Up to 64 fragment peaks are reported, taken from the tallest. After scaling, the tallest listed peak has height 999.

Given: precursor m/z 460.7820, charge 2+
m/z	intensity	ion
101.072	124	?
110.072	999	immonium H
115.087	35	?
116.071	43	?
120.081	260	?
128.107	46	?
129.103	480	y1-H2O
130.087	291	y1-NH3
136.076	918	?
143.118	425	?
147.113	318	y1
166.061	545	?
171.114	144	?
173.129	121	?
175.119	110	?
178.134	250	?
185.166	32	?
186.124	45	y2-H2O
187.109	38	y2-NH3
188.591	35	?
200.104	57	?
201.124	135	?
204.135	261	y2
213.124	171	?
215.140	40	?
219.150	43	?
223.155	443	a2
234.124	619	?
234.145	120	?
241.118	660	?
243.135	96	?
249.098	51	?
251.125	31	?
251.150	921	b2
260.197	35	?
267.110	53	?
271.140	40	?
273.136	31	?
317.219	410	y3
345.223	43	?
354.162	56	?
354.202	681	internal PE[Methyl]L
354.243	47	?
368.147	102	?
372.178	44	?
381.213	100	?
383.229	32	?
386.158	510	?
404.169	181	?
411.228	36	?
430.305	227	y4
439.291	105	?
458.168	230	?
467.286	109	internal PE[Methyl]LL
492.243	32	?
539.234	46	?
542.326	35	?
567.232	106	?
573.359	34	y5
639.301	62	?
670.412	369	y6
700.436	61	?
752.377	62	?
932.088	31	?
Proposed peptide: LHPE[Methyl]LLGK (0.90)
Modifications: methylation on E4
Chemical formula: C43H73N11O11
Theoretical neutral mass: 919.5491 Da
Precursor mass error: +0.4 ppm
Bonds covered: 6 of 7
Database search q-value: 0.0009
Taxon: Neurospora crassa
Residues the ladder does not order: L1-H2

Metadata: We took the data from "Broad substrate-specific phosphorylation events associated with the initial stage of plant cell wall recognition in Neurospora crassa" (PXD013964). The sample comes from Neurospora crassa. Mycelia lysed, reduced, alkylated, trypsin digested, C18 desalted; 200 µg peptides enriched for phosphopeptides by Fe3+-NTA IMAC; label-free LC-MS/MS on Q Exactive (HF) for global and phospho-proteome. Sample details: strain: FGSC 2489; genotype: wild type; medium: Vogel's salts, pre-grown on 2% sucrose; treatment: D-galacturonic acid + L-rhamnose; dose: 1 mM each; time: 2 minute. Proteins were subjected to digestion with trypsin.